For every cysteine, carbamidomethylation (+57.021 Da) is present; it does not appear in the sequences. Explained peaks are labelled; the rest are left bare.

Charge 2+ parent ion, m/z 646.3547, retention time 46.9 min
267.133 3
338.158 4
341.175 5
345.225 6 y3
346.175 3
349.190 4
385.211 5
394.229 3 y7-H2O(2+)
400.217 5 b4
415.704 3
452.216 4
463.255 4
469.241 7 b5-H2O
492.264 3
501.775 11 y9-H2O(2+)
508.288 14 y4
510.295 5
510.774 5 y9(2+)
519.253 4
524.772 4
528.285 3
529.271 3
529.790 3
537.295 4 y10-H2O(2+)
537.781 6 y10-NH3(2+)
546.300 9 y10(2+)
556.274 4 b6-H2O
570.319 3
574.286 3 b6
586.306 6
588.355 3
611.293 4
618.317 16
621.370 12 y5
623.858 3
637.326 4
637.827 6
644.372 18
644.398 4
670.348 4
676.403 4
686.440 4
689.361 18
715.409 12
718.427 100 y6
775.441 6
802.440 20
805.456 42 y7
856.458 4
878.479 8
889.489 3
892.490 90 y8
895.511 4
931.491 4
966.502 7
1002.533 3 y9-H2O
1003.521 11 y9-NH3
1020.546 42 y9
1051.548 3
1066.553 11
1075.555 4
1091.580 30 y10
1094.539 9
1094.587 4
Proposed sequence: SLAQSSPLYGVR(me)
Certainty: good, 85%
Modified residues: methylation on R12
Molecular formula: C57H94N16O18
Monoisotopic mass: 1290.6932 Da
Error: +1.3 ppm
Intensity explained: 61%
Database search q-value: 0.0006

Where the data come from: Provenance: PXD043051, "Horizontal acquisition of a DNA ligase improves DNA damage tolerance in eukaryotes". Biological source: Adineta vaga. The sample: material: whole animal soluble protein extract. enzyme=trypsin. Acquisition was done on timsTOF Pro.